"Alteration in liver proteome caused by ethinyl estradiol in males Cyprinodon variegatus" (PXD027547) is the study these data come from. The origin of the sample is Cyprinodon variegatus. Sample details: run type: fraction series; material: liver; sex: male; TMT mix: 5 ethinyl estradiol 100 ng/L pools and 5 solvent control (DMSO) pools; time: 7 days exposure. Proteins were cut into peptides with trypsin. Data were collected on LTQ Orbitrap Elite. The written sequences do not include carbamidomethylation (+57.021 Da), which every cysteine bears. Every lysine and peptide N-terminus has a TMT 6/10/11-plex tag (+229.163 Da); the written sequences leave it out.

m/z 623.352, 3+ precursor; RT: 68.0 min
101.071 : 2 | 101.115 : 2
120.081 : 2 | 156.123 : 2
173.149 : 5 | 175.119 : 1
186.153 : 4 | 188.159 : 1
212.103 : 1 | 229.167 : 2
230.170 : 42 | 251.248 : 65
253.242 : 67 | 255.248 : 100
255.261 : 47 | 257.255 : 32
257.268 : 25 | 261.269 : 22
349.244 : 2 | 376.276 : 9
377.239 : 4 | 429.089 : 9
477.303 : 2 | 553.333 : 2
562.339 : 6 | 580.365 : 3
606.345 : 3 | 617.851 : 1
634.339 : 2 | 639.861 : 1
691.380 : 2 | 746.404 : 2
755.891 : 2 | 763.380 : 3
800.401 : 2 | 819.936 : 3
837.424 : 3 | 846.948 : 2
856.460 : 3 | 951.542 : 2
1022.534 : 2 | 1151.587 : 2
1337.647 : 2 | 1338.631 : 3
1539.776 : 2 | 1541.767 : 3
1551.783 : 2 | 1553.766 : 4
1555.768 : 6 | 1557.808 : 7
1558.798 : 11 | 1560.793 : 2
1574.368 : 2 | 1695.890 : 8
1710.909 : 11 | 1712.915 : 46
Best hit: FQEEGKEGEK (prob. 90%)
Theoretical neutral mass: 1867.0296 Da
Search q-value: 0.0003
Neutral mass: 1867.034 Da
Stretches of unproven order: Q2-E3, G5-K6, G8-E9
Fragment annotation: Q immonium 101.071, F immonium 120.081, whole tag 230.170, a1 349.244, y1 376.276, b1 377.239, a2 477.303, y6^2+ 553.333, y3 562.339, a3 606.345, y7^2+ 617.851, b3 634.339, y4 691.380, y9^2+ 746.404, b4 763.380